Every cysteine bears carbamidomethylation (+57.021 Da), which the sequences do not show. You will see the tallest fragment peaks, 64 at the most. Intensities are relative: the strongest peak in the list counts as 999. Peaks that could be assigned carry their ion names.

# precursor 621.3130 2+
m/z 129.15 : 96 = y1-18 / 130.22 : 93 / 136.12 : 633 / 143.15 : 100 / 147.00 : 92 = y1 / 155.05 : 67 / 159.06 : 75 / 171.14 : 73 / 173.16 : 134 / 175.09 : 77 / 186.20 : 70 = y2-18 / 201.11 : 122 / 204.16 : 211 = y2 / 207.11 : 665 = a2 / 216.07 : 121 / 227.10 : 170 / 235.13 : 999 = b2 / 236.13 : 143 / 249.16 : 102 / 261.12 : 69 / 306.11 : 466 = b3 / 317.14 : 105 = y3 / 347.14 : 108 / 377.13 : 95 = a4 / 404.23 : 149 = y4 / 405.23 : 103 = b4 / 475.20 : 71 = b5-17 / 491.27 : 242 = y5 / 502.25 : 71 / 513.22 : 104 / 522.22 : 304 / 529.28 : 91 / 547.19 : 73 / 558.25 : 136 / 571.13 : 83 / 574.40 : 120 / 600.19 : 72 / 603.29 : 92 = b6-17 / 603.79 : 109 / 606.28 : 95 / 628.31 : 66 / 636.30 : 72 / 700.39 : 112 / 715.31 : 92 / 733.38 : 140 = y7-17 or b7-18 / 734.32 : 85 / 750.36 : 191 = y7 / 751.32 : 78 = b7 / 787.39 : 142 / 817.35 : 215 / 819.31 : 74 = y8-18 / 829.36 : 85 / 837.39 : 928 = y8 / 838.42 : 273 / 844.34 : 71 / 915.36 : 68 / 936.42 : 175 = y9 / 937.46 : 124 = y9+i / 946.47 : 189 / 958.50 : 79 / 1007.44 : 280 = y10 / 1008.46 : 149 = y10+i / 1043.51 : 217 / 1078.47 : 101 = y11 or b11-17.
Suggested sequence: YAAVSQMSSLGK
ID confidence: near certain
Chemical formula: C53H88N14O18S
Theoretical neutral mass: 1240.6122 Da
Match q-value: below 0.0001
From protein: PBS lyase HEAT-like repeat (Tery_2239, Q112V6)
Residues whose order the peaks leave open: Y1-A2, Q6-M7

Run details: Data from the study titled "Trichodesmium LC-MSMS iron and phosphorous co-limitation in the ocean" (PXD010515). organism=Trichodesmium erythraeum IMS101. Cleaved with trypsin. Instrument for these spectra: Orbitrap Fusion. MS2 resolution: low (0.5 m/z tolerance).